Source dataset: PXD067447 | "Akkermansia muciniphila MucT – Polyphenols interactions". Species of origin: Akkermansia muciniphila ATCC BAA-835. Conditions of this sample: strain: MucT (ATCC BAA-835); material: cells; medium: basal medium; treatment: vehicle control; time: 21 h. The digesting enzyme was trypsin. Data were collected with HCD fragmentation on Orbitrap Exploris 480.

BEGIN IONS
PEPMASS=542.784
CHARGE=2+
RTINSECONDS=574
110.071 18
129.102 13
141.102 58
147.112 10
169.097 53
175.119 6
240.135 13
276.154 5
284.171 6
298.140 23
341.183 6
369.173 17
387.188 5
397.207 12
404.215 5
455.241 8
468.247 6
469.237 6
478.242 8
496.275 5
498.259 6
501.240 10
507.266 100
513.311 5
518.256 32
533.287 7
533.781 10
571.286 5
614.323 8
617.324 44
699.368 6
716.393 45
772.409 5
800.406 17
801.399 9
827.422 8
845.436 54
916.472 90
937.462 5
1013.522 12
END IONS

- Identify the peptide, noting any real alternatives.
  {"APAEVVNQEK": "very strong, 99%"}

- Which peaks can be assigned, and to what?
  y1 (147.112), y2 (276.154), y3 (404.215), y4 (518.256), y5 (617.324), y6 (716.393), y7 (845.436), y8 (916.472), y9 (1013.522), y9²⁺ (507.266), b2 (169.097), b3 (240.135), b4 (369.173), b5 (468.247), y1-H2O (129.102), y3-NH3 (387.188), y6-NH3 (699.368), y7-H2O (827.422), y9-H2O²⁺ (498.259), a2 (141.102), a4 (341.183), parent-H2O²⁺ (533.781), int(PAE) (298.140), int(PAEV) (397.207), int(PAEVV) (496.275)